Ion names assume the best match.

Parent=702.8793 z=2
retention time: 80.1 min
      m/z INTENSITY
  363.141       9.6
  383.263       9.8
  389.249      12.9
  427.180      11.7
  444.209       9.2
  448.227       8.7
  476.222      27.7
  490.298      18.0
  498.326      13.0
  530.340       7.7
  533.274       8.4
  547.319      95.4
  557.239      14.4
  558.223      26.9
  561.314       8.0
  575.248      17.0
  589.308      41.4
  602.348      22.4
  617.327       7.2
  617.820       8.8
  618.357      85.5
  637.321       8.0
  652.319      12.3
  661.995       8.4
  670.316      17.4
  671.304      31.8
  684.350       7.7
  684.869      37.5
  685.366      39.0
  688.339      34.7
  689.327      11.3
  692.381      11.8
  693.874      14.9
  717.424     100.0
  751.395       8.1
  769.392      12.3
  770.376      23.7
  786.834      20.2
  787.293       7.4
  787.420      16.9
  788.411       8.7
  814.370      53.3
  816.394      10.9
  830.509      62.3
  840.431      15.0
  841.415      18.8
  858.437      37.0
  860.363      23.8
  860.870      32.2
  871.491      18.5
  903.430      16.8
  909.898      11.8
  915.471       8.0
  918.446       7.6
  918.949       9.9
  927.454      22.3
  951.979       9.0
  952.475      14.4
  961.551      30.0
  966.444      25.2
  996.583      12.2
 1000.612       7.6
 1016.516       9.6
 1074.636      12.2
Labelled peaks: y3+ at 389.249, y4+ at 490.298, y5+ at 547.319, y6+ at 618.357, y7+ at 717.424, y8+ at 830.509, y9+ at 961.551, y10+ at 1074.636, b4+ at 444.209, b5+ at 575.248, b6+ at 688.339, b8+ at 858.437, b10+ at 1016.516, b4-NH3+ at 427.180, b5-H2O+ at 557.239, b5-NH3+ at 558.223, b6-H2O+ at 670.316, b6-NH3+ at 671.304, b7-H2O+ at 769.392, b7-NH3+ at 770.376, b8-H2O+ at 840.431, b8-NH3+ at 841.415, p-H2O++ at 693.874
Candidate sequences:
* QSDLMIVAGTLTR (high)
Molecular formula: C59H105N17O20S
Calculated mass: 1403.7442 Da
Mass error: -0.1 ppm
Share of listed intensity explained: 52%
Bond coverage: 8 of 12
Neutral mass: 1403.744 Da
Residues whose order the peaks leave open: Q1-D3, L11-R13

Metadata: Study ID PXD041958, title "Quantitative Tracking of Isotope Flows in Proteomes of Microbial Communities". The sample: organism: acid mine drainage microbial community; material: biofilm; time: time point 0; setting: laboratory bioreactor, 40 °C, aerobic. For digestion, trypsin was used. The measurements used LTQ Orbitrap Velos as the mass spectrometer and CID for fragmentation.